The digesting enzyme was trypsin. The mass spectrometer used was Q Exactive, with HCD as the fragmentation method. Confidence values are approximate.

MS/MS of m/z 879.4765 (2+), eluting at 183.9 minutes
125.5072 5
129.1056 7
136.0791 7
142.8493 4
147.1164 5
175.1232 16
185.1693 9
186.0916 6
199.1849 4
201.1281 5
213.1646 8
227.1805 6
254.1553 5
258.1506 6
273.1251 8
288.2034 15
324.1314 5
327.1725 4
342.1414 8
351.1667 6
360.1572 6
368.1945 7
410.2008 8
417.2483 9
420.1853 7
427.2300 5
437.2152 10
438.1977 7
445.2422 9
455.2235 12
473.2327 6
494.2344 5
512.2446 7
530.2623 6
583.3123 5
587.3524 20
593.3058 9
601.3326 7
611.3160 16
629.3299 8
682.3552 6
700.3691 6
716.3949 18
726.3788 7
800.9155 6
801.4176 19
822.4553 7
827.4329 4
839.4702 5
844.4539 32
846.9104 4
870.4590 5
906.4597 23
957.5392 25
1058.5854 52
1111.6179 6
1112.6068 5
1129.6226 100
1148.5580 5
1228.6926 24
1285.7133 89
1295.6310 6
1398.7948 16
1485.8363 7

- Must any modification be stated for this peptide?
  No reportable modification.

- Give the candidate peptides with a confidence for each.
  GGASSLGVATLQEGLELR (0.99)

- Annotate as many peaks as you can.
  y10+ = 1129.62, y12+ = 1285.71, y9+ = 1058.59, y7+ = 844.45, y8+ = 957.54, y11+ = 1228.69, y5+ = 587.35, b10+ = 801.42, y6+ = 716.39, y13+ = 1398.79, b8-H2O+ = 611.32, y2+ = 288.20, b6-H2O+ = 455.22, y3+ = 417.25, a6+ = 445.24, b8+ = 629.33, b5-H2O+ = 342.14, b7-H2O+ = 512.24, y16++ = 822.46, y14+ = 1485.84, a8+ = 601.33, b5+ = 360.16, b6+ = 473.23, b9-H2O+ = 682.36, y10-H2O+ = 1111.62, b7+ = 530.26, b9+ = 700.37, y10-NH3+ = 1112.61, y7-NH3+ = 827.43

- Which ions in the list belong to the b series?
  b5, b6, b7, b8, b9 and b10.

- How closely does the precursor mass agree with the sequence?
  Calc. m/z 879.4732, error +3.7 ppm.

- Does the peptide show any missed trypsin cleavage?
  Zero missed sites.